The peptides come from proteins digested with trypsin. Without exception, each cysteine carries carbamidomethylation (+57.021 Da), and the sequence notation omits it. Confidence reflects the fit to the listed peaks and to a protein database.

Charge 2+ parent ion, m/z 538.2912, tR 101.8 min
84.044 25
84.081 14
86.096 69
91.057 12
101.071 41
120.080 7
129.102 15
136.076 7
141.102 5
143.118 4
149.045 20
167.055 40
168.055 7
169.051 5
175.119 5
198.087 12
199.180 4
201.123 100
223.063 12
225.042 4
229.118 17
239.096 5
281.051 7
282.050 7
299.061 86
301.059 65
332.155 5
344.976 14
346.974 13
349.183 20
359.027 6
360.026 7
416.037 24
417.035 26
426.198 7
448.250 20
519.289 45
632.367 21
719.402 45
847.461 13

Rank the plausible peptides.
DIQSLAVSSR
Confidence in the match: 99%

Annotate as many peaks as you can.
84.044 imm. Q-NH3; 86.096 imm. L/I; 101.071 imm. Q; 175.119 y1; 201.123 a2; 229.118 b2; 332.155 y3-NH3; 349.183 y3; 426.198 b4-H2O; 448.250 y4; 519.289 y5; 632.367 y6; 719.402 y7; 847.461 y8

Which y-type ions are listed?
y1, y3, y4, y5, y6, y7 and y8.

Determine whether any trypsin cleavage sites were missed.
No missed sites.

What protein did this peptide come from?
Probable ATP-binding protein YbiT (B0X41_02660, A0AB36KGP9, Helicobacter pylori), residues 295 to 304; it is shared, with other genes numbering 32.